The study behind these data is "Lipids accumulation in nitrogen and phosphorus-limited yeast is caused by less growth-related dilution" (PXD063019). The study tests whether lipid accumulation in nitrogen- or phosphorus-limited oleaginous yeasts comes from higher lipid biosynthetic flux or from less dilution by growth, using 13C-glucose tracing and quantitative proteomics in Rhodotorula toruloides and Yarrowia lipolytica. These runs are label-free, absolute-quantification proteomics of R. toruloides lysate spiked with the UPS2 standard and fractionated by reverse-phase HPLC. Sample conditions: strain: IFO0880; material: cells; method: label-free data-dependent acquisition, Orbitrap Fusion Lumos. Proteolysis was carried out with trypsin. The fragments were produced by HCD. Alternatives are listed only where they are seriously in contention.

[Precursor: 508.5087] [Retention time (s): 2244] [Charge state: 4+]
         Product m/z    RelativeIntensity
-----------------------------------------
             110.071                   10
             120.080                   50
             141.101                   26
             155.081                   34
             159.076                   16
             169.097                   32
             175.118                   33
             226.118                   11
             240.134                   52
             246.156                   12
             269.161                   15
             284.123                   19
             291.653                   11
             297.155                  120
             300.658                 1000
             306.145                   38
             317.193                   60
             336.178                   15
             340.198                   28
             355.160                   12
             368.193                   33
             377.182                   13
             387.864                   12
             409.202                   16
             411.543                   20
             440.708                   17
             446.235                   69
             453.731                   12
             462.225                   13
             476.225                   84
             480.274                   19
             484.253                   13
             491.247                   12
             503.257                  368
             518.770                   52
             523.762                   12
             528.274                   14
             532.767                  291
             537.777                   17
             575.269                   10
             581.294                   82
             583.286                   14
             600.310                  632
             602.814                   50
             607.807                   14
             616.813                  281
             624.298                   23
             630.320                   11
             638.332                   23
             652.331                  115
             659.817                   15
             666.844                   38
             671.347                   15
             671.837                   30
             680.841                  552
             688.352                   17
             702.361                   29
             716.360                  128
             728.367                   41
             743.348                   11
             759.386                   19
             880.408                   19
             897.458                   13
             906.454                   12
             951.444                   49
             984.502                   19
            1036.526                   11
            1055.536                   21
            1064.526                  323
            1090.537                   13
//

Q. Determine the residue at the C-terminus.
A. Arginine (R)

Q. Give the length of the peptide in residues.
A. Residues: 22.

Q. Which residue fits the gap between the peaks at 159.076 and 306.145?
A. Subtraction gives 147.069, which matches the residue mass of phenylalanine (F) (147.068).

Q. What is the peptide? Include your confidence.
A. TGFASAAHHALPAAGAPGEAAR (secure)

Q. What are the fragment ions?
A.
110.071 H immonium
120.080 F immonium
141.101 int(PA-28)
155.081 int(PG)
159.076 b2
169.097 int(PA)
175.118 y1
226.118 int(GAP)
240.134 int(PAA)
246.156 y2
284.123 int(PGE)
291.653 y6-18^2+
297.155 int(PAAG)
300.658 y6^2+
306.145 b3
317.193 y3
336.178 y7^2+
355.160 int(APGE)
368.193 int(PAAGA)
377.182 b4
387.864 b12^3+
411.543 b13^3+
440.708 b9^2+
446.235 y4
476.225 b10^2+
484.253 y11^2+
503.257 y5
523.762 b11-18^2+
532.767 b11^2+
581.294 b12^2+
583.286 y6-17
600.310 y6
607.807 b13-18^2+
616.813 b13^2+
652.331 b14^2+
671.347 y7
671.837 b15-18^2+
680.841 b15^2+
716.360 b16^2+
728.367 y8
743.348 b8
880.408 b9
951.444 b10
1036.526 a11
1064.526 b11

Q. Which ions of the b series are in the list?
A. b2, b3, b4, b8, b9, b10, b11, b12, b13, b14, b15 and b16.

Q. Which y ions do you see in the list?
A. y1, y2, y3, y4, y5, y6, y7, y8 and y11.